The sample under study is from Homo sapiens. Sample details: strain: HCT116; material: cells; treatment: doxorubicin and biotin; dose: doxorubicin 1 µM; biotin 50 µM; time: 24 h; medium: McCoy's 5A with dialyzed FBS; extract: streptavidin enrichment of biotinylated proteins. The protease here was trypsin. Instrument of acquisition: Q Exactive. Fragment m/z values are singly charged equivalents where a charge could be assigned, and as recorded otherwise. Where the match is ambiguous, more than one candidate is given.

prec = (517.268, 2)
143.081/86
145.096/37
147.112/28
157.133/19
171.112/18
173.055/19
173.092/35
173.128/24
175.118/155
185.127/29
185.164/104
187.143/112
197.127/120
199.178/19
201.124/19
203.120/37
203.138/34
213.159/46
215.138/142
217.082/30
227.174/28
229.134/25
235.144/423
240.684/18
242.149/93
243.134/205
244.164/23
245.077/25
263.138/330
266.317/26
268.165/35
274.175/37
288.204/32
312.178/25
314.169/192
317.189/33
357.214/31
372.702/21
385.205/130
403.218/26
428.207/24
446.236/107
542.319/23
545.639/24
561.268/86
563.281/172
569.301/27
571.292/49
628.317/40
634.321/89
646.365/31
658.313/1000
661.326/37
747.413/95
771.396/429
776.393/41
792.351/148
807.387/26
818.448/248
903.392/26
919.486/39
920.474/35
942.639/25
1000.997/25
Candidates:
- YVLPDEAAR	99%
Bonds covered: 6 of 8; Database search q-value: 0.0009; Source protein: Dual specificity protein phosphatase 5 (DUSP5, Q16690); Protein's organism: Homo sapiens; Residues the ladder does not order: Y1-V2
Identified fragments: 143.081 [internal-AA], 175.118 [y1], 185.164 [internal-VL-CO], 213.159 [internal-VL], 217.082 [internal-DE-CO], 235.144 [a2], 245.077 [internal-DE], 263.138 [b2], 317.189 [y3], 446.236 [y4], 561.268 [y5], 658.313 [y6], 771.396 [y7]